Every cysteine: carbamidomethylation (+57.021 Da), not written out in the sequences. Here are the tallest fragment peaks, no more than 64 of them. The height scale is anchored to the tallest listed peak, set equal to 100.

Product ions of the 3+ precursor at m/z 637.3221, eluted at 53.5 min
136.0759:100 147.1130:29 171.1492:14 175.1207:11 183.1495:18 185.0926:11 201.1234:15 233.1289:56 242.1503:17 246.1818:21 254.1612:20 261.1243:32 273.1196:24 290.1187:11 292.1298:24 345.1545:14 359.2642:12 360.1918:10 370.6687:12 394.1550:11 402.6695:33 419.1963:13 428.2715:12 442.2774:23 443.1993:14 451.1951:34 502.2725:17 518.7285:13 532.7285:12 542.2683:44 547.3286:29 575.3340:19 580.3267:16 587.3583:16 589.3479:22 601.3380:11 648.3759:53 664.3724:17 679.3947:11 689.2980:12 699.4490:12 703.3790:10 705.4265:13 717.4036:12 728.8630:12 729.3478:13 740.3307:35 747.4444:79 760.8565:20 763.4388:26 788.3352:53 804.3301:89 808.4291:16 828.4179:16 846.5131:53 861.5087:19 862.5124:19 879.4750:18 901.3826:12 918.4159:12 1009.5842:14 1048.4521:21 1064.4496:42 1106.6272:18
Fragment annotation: 147.1130 is y1 | 246.1818 is y2 | 359.2642 is y3 | 547.3286 is y5 | 648.3759 is y6 | 747.4444 is y7 | 846.5131 is y8 | 1009.5842 is y9 | 1106.6272 is y10 | 254.1612 is b2 | 542.2683 is b5 | 689.2980 is b6 | 345.1545 is b6(2+) | 804.3301 is b7 | 402.6695 is b7(2+) | 901.3826 is b8 | 451.1951 is b8(2+) | 1064.4496 is b9 | 532.7285 is b9(2+) | 740.3307 is b7-64 | 394.1550 is b7-17(2+) | 185.0926 is int. PS | 201.1234 is int. VT | 233.1289 is int. PY-28 | 261.1243 is int. PY | 290.1187 is int. TGM | 360.1918 is int. PYV | 136.0759 is imm Y
Likeliest peptide: RPSSNM[Oxidation]DPYVVTGMIVK
Assignment confidence: 99%
Not ruled out: none close
PTMs: oxidation on M6; Molecular formula: C82H136N22O26S2; Theoretical neutral mass: 1908.9438 Da; Precursor mass error: +0.4 ppm; Matched intensity: 59%; Neutral mass: 1908.944 Da

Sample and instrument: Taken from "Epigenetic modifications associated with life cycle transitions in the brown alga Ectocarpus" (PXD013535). The sample analysed here came from Ectocarpus siliculosus. Conditions of this sample: strain: Ec32; material: histones from isolated nuclei; extract: acid-extracted histones, SDS-PAGE gel band, protease digest. Enzymatic digestion was performed using trypsin. Recorded with HCD fragmentation (instrument: Q Exactive HF-X).